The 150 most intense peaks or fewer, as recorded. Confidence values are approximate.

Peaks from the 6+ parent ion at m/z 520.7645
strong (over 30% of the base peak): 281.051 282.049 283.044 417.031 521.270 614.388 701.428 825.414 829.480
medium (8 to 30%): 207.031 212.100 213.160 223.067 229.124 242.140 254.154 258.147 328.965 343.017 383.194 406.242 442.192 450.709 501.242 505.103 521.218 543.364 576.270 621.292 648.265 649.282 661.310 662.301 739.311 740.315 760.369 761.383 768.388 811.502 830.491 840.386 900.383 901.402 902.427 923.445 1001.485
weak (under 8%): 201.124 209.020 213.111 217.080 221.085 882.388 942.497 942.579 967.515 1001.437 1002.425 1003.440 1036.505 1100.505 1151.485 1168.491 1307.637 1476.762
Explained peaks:
254.154  b3-H2O+
258.147  y2-NH3+
442.192  y8-NH3++
450.709  y8++
661.310  b6+
760.369  b7+
882.388  y8-H2O+
900.383  y8+
923.445  b8+
1001.437  y9+
1036.505  b9+
1100.505  y10+
Plausible peptides:
  ALSDHHVYLEGTLLKPNMVTPGHSC[Carbamidomethyl]SQK (0.90)
Calculated monoisotopic mass: 3118.5328 Da; Precursor mass error: +3.4 ppm; Cleavages seen: 7 of 27; Residues the ladder does not order: A1-H6, E10-M18, P21-K28

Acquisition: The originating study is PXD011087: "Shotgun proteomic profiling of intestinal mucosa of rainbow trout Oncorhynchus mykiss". The specimen is from Oncorhynchus mykiss. Conditions of this sample: material: posterior intestinal mucosa; treatment: mock exposure (sterile tryptic soya broth); time: 3 days post exposure; extract: FASP tryptic digest. The digesting enzyme was trypsin. These spectra were measured on TripleTOF 5600.